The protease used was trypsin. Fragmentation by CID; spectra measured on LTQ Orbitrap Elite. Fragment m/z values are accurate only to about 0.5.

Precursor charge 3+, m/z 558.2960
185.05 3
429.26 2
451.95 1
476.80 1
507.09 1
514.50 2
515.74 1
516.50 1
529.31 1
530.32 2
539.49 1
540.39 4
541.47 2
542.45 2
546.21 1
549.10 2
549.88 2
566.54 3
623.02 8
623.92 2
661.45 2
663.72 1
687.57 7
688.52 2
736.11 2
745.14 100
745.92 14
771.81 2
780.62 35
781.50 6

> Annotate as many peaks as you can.
b2 185.05, y9++ 566.54, y10++ 623.02, y5 661.45, y11++ 687.57, y12-H2O++ 736.11, y12++ 745.14, y13++ 780.62

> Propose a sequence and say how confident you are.
IADELTQLKDEIER
ID confidence: firm

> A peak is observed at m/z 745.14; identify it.
m/z 745.14 is y12++: the last 12 residues (DELTQLKDEIER), charge 2+.